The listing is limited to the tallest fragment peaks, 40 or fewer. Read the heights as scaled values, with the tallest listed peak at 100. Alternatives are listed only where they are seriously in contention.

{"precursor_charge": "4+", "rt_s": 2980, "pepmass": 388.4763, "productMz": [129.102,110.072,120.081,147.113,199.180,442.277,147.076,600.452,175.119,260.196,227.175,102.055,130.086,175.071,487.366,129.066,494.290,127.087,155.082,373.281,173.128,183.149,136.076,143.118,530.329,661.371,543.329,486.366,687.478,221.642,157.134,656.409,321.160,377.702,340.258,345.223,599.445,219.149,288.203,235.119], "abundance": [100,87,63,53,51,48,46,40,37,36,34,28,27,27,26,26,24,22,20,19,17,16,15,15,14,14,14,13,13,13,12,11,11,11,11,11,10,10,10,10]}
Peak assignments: 175.119 -> y_1 | 288.203 -> y_2 | 345.223 -> y_3 | 442.277 -> y_4 | 221.642 -> y_4++ | 543.329 -> y_5 | 656.409 -> y_6 | 494.290 -> y_9++ | 227.175 -> b_2 | 661.371 -> b_6 | 199.180 -> a_2 | 102.055 -> imm. E | 110.072 -> imm. H
Peptide call: LIAEHPPHLTPGIR (0.99)
Mods: none
Elemental formula: C71H115N21O18
Calculated mass: 1549.8729 Da
Precursor mass error: +2.1 ppm
Share of listed intensity explained: 36%
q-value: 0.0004
Neutral mass: 1549.876 Da
Residues whose order the peaks leave open: A3-H5, P7-H8

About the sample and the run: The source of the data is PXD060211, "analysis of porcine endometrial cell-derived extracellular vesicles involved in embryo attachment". In terms of species, the sample is from Sus scrofa domesticus. Sample conditions: strain: primary endometrial cells; material: extracellular vesicles from cell culture medium; medium: DMEM without fetal bovine serum. For digestion, trypsin was used. Instrument for these spectra: Q Exactive.